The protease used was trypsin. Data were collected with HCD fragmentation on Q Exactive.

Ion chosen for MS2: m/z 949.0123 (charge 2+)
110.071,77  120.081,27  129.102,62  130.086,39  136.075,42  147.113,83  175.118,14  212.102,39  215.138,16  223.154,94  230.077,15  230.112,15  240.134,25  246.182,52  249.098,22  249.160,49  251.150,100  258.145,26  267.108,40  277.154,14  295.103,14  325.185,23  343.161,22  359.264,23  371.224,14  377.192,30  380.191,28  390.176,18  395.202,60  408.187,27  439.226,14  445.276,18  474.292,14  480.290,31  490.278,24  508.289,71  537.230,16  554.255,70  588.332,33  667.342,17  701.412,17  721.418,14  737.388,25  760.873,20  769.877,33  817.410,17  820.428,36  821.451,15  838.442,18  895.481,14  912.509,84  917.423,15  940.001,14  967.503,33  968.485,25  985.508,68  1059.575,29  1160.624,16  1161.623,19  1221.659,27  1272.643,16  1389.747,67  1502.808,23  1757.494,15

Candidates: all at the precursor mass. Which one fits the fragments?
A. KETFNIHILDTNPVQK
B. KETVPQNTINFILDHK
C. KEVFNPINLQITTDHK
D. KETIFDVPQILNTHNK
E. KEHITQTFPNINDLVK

Candidate E.

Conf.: almost certain, 99%
Identified fragments: 110.071 H immonium | 120.081 F immonium | 129.102 y1-H2O+ | 130.086 y1-NH3+ | 147.113 y1+ | 212.102 internal PN | 215.138 internal IT | 223.154 internal HI-CO | 230.077 internal ND | 230.112 internal TQ | 240.134 b2-H2O+ | 246.182 y2+ | 249.098 internal EH-H2O | 251.150 internal HI | 258.145 b2+ | 267.108 internal EH | 325.185 internal PNI | 343.161 internal IND | 359.264 y3+ | 377.192 b3-H2O+ | 380.191 internal EHI | 395.202 b3+ | 439.226 internal PNIN | 474.292 y4+ | 480.290 a4+ | 490.278 b4-H2O+ | 508.289 b4+ | 554.255 internal PNIND | 588.332 y5+ | 667.342 internal PNINDL | 701.412 y6+ | 737.388 b6+ | 760.873 b13-H2O++ | 769.877 b13++ | 817.410 b14-H2O++ | 820.428 y14++ | 838.442 b7+ | 895.481 y8-NH3+ | 912.509 y8+ | 940.001 precursor-H2O++ | 967.503 b8-H2O+ | 968.485 b8-NH3+ | 985.508 b8+ | 1059.575 y9+ | 1160.624 y10+ | 1161.623 y10+ isotope | 1389.747 y12+ | 1502.808 y13+